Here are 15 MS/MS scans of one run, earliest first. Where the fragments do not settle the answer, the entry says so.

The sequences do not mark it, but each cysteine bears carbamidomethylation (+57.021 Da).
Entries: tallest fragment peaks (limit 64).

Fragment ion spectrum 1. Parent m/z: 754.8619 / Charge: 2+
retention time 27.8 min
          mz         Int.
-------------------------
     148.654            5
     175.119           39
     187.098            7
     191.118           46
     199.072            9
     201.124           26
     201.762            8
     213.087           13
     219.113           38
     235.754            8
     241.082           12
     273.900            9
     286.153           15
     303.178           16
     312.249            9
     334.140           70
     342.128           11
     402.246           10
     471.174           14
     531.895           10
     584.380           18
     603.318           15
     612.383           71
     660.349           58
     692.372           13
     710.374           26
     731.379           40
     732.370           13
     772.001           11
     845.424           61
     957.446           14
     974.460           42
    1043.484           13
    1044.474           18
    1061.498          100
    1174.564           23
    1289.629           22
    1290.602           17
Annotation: 175.119 (y1+) | 303.178 (y2+) | 402.246 (y3+) | 603.318 (y5+) | 660.349 (y6+) | 731.379 (y7+) | 845.424 (y8+) | 974.460 (y9+) | 1061.498 (y10+) | 219.113 (b2+) | 334.140 (b3+) | 286.153 (y2-NH3+) | 957.446 (y9-NH3+) | 1043.484 (y10-H2O+) | 1044.474 (y10-NH3+) | 191.118 (a2+) | 201.124 (internal-LS)
Leading candidate: FADLSENAGNSVQR via the M+1 peak
ID confidence: 0.99

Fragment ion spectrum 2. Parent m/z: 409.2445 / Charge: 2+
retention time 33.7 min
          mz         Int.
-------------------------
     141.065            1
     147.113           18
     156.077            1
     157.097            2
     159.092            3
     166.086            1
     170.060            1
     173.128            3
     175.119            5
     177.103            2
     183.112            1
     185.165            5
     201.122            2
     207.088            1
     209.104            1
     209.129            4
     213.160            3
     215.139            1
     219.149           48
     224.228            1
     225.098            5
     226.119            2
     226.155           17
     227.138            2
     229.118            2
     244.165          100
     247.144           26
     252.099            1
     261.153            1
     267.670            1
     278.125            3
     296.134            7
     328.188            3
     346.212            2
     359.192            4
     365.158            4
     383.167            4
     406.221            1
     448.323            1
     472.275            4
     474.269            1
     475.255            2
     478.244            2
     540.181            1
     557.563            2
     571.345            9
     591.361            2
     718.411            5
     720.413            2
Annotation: 147.113 (y1+) | 244.165 (y2+) | 359.192 (y3+) | 472.275 (y4+) | 571.345 (y5+) | 718.411 (y6+) | 247.144 (b2+) | 346.212 (b3+) | 226.155 (y2-H2O+) | 227.138 (y2-NH3+) | 219.149 (a2+) | 185.165 (internal-VI-CO) | 201.122 (internal-ID-CO) | 213.160 (internal-VI) | 229.118 (internal-ID) | 328.188 (internal-VID) | 475.255 (internal-FVID)
Leading candidate: VFVIDPK
ID confidence: 0.99

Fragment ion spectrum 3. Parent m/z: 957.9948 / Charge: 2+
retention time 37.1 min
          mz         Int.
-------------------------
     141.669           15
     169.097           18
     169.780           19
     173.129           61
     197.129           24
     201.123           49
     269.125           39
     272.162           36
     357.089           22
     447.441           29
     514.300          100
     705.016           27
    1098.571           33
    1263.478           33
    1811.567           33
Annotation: 514.300 (y5+) | 1098.571 (y10+) | 201.123 (b2+) | 272.162 (b3+) | 173.129 (a2+) | 269.125 (internal-PGN)
Leading candidate: SIAAGFGNVHGVYQPGNVK
ID confidence: 0.60

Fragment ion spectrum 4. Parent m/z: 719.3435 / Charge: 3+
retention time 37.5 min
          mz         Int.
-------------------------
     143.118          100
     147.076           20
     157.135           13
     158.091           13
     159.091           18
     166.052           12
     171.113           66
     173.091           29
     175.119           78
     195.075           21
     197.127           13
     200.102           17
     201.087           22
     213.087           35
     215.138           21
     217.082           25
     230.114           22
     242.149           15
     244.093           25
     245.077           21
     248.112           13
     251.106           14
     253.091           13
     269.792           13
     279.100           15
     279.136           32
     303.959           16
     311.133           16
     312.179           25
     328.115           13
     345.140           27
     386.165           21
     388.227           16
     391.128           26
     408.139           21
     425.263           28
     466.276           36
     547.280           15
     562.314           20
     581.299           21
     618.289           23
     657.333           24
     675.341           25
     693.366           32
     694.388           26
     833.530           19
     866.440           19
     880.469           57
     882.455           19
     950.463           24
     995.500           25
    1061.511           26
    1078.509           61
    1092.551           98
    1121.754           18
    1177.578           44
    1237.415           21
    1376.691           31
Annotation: 175.119 (y1+) | 312.179 (y2+) | 425.263 (y3+) | 562.314 (y4+) | 693.366 (y5+) | 950.463 (y7+) | 1078.509 (y8+) | 1177.578 (y9+) | 1376.691 (y11+) | 171.113 (b2+) | 242.149 (b3+) | 158.091 (y1-NH3+) | 1061.511 (y8-NH3+) | 143.118 (a2+) | 386.165 (internal-QQE) | 408.139 (internal-EYD)
Leading candidate: GLAEYDEAQVQQEMHIHR via the M+2 peak
ID confidence: 0.99

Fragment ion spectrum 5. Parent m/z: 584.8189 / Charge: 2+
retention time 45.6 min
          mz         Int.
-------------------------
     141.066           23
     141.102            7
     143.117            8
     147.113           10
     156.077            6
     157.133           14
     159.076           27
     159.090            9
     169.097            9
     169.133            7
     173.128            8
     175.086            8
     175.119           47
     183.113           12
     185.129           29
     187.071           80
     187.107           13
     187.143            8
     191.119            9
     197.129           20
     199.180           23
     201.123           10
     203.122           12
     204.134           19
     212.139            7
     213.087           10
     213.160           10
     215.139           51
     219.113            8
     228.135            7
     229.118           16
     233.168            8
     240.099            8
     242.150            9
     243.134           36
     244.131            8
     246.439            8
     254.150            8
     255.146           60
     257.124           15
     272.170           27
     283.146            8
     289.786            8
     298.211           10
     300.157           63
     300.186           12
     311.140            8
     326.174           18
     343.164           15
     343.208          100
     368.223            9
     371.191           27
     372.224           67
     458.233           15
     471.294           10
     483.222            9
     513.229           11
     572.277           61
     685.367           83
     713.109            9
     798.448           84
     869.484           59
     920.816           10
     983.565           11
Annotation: 175.119 (y1+) | 272.170 (y2+) | 343.208 (y3+) | 458.233 (y4+) | 572.277 (y5+) | 685.367 (y6+) | 798.448 (y7+) | 869.484 (y8+) | 187.071 (b2+) | 300.157 (b3+) | 371.191 (b4+) | 255.146 (y2-NH3+) | 159.076 (a2+) | 141.102 (internal-AP-CO) | 157.133 (internal-LA-CO) | 169.097 (internal-AP) | 185.129 (internal-LA) | 215.139 (internal-EL-CO) | 228.135 (internal-LN) | 243.134 (internal-EL) | 298.211 (internal-LAL) | 343.164 (internal-LND)
Leading candidate: GELALLNDAPR
ID confidence: 0.99

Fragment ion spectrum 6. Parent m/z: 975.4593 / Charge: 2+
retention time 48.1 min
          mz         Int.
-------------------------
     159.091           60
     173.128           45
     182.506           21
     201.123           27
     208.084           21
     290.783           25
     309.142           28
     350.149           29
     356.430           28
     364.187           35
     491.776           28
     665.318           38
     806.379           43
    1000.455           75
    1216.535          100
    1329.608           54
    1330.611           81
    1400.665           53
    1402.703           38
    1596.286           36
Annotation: 806.379 (y7+) | 1000.455 (y9+) | 1216.535 (y11+) | 1329.608 (y12+) | 665.318 (y12++) | 1400.665 (y13+) | 201.123 (b2+) | 364.187 (b3+) | 173.128 (a2+) | 350.149 (internal-YW) | 159.091 (Imm-W) | 1330.611 (y12+ iso1)
Leading candidate: SLYWALSEGHACEISAR
ID confidence: 0.90

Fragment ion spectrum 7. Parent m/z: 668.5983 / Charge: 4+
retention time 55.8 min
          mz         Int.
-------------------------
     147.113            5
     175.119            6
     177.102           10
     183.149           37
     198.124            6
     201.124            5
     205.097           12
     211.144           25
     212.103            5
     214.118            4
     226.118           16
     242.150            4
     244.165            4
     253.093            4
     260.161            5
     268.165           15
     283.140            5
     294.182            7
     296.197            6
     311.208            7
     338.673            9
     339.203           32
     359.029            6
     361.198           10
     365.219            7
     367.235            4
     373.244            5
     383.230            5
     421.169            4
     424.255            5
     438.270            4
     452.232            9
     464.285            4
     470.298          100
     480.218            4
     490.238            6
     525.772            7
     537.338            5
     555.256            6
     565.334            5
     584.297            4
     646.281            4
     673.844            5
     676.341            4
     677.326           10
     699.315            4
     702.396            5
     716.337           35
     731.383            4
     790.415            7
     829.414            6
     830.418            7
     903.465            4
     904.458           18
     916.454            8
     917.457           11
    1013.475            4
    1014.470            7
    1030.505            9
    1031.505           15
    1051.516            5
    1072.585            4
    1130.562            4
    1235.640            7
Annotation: 147.113 (y1+) | 294.182 (y2+) | 365.219 (y3+) | 464.285 (y4+) | 565.334 (y5+) | 702.396 (y6+) | 1072.585 (y9+) | 1235.640 (y10+) | 673.844 (y11-NH3++) | 212.103 (b2-H2O+) | 424.255 (b4-H2O+) | 676.341 (b6-H2O+) | 677.326 (b6-NH3+) | 338.673 (b6-H2O++) | 790.415 (b7-NH3+) | 903.465 (b8-H2O+) | 904.458 (b8-NH3+) | 452.232 (b8-H2O++) | 1051.516 (b9-NH3+) | 525.772 (b9-H2O++) | 421.169 (internal-QYE) | 480.218 (internal-HDLN) | 646.281 (internal-PQYEQ)
Leading candidate: QTIVHDLNFAAPQYEQIHTVAFK via the M+1 peak
ID confidence: 0.90

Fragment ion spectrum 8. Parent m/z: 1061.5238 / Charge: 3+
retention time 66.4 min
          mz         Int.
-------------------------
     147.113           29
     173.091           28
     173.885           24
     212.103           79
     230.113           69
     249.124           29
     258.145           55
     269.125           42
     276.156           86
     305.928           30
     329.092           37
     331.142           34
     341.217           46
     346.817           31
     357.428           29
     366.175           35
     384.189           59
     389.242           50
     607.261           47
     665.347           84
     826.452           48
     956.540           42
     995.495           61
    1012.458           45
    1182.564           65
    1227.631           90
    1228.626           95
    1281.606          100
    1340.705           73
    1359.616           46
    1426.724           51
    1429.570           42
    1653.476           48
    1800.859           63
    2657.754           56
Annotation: 147.113 (y1+) | 276.156 (y2+) | 389.242 (y3+) | 665.347 (y5+) | 995.495 (y8+) | 1281.606 (y11+) | 173.091 (b2+) | 230.113 (b3+) | 1227.631 (b12+) | 1340.705 (b13+) | 258.145 (y2-H2O+) | 212.103 (b3-H2O+) | 384.189 (b5-H2O+) | 331.142 (internal-CGL) | 1228.626 (b12+ iso1)
Leading candidate: ATGATIVNRVEDLQESDVGTQCGLFEIEK via the M+3 peak
ID confidence: 0.80
Alternatives: ATGATIVNRVEDLQ[Deamidated]ESDVGTQCGLFEIEK via the M+2 peak (prob. 0.10)

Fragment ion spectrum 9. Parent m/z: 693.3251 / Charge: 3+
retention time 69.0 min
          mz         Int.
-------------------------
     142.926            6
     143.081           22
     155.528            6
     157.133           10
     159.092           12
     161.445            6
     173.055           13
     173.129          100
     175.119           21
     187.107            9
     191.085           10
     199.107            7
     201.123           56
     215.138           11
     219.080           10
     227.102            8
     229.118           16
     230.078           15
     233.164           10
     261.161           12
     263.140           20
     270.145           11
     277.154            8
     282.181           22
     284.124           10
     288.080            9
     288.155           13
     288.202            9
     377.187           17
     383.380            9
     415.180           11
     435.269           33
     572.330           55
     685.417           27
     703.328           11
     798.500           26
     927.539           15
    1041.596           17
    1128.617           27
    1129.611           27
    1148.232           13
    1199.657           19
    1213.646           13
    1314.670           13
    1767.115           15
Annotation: 175.119 (y1+) | 288.202 (y2+) | 435.269 (y3+) | 572.330 (y4+) | 685.417 (y5+) | 798.500 (y6+) | 927.539 (y7+) | 1041.596 (y8+) | 1128.617 (y9+) | 1199.657 (y10+) | 1314.670 (y11+) | 201.123 (b2+) | 288.155 (b3+) | 270.145 (b3-H2O+) | 173.129 (a2+) | 173.055 (internal-GD) | 191.085 (internal-SM-CO) | 219.080 (internal-SM) | 230.078 (internal-GDG) | 233.164 (internal-FI-CO) | 261.161 (internal-FI) | 288.080 (internal-DGD) | 1129.611 (y9+ iso1)
Leading candidate: SLSMGDGDDASNELLHFIR via the M+1 peak
ID confidence: 0.99

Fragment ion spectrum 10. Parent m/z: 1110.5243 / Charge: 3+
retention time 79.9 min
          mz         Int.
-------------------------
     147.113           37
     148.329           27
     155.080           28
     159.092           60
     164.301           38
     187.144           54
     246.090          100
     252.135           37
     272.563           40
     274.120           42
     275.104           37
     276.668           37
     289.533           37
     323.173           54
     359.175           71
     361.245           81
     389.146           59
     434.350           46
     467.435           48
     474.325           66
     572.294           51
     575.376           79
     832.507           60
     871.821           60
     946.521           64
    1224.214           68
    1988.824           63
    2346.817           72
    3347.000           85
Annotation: 147.113 (y1+) | 361.245 (y3+) | 474.325 (y4+) | 575.376 (y5+) | 946.521 (y9+) | 246.090 (b2+) | 359.175 (b3+) | 159.092 (Imm-W)
Leading candidate: NMLCVEPGSVSTWQSVESGDAFDGAQTITIK via the M+2 peak
ID confidence: 0.60

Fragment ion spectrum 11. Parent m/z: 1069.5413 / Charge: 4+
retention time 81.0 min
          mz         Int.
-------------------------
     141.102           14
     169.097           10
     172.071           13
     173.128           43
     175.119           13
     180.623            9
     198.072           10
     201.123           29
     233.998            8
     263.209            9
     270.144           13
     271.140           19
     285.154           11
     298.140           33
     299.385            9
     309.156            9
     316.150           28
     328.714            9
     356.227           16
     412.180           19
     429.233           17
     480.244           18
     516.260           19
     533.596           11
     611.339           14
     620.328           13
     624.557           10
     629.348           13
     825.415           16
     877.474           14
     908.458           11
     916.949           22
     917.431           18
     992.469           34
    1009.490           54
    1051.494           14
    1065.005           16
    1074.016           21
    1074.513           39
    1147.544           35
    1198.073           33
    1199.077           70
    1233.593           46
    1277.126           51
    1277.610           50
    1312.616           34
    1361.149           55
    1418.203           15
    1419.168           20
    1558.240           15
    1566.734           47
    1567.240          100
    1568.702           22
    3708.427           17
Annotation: 175.119 (y1+) | 620.328 (y6+) | 992.469 (y9+) | 1009.490 (y18++) | 1074.016 (y19++) | 1147.544 (y20++) | 1198.073 (y21++) | 1233.593 (y22++) | 1312.616 (y24++) | 1361.149 (y25++) | 1566.734 (y29++) | 201.123 (b2+) | 429.233 (b4+) | 516.260 (b5+) | 629.348 (b6+) | 1065.005 (y19-H2O++) | 1558.240 (y29-NH3++) | 611.339 (b6-H2O+) | 173.128 (a2+) | 141.102 (internal-PA-CO) | 169.097 (internal-PA) | 172.071 (internal-GN) | 271.140 (internal-VGN) | 285.154 (internal-GNI) | 298.140 (internal-PAE) | 316.150 (internal-LDS) | 356.227 (internal-NIK) | 412.180 (internal-PAEN) | 1074.513 (y19++ iso1) | 1567.240 (y29++ iso1)
Leading candidate: SLLDSLVGNIKPAENPASATFESVIRPQTEDENESSLSAR via the M+3 peak
ID confidence: 0.85

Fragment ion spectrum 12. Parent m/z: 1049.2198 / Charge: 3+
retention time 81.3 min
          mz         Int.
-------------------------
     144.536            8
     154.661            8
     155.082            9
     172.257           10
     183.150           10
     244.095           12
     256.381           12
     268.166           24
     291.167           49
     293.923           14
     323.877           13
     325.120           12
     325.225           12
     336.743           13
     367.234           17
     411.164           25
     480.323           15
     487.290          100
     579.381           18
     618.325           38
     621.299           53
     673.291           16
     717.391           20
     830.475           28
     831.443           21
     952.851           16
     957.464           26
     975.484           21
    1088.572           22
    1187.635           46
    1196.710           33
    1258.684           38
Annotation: 291.167 (y3+) | 487.290 (y5+) | 618.325 (y6+) | 717.391 (y7+) | 830.475 (y8+) | 1196.710 (y12+) | 411.164 (b4+) | 621.299 (b6+) | 831.443 (b8+) | 975.484 (b10+) | 1088.572 (b11+) | 1187.635 (b12+) | 1258.684 (b13+) | 957.464 (b10-H2O+) | 155.082 (internal-PG) | 268.166 (internal-PLG) | 367.234 (internal-PGLV)
Leading candidate: HASDPLPLGSLVAPSSSSDEPGLVIVMPVSGK via the M+2 peak
ID confidence: 0.90

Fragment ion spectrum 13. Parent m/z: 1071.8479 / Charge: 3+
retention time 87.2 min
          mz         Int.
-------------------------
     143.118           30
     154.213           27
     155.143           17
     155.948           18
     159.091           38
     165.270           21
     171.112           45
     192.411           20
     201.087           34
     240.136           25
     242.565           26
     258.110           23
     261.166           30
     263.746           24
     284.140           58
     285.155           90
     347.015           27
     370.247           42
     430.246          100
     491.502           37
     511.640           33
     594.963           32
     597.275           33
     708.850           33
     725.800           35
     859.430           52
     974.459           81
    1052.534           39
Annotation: 430.246 (y3+) | 859.430 (y7+) | 974.459 (y8+) | 171.112 (b2+) | 285.155 (b3+) | 143.118 (a2+) | 201.087 (internal-EA) | 258.110 (internal-QE) | 284.140 (internal-PW) | 159.091 (Imm-W)
Leading candidate: GLNLPGEKDAWDFGEAAGFYVDATQEPWK via the M+2 peak
ID confidence: 0.60

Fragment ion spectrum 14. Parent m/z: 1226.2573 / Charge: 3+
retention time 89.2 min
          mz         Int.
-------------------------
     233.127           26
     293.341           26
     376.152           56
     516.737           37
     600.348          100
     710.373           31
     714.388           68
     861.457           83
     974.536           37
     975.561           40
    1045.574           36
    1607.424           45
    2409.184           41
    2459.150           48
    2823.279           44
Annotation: 600.348 (y5+) | 714.388 (y6+) | 861.457 (y7+) | 974.536 (y8+) | 1045.574 (y9+) | 376.152 (internal-PYD)
Leading candidate: YGVAAGPPPYAVEAFPYDAYSAENEALFNPVTQR via the M+2 peak
ID confidence: 0.60

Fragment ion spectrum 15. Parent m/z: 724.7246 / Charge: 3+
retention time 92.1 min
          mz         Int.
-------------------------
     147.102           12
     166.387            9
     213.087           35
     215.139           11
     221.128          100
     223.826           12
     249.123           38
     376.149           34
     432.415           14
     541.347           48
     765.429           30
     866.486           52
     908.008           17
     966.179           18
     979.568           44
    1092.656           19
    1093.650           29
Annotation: 541.347 (y5+) | 765.429 (y7+) | 866.486 (y8+) | 979.568 (y9+) | 1092.656 (y10+) | 249.123 (b2+) | 221.128 (a2+) | 213.087 (internal-PD) | 215.139 (internal-IT) | 376.149 (internal-PDY)
Leading candidate: TFTPDYILEIITSHPGLVR
ID confidence: 0.90

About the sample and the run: The sample was prepared from Madurella mycetomatis. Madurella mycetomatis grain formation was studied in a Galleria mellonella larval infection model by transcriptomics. Sample conditions: strain: MM55; material: mycelia; treatment: iron limitation; time: 7 days; medium: iron-deplete yeast nitrogen base with glucose and glutamine, pH 6.5; extract: SDS lysate, FASP tryptic digest. The enzyme used for digestion was trypsin. For these measurements the instrument was Q Exactive and fragmentation was done by HCD.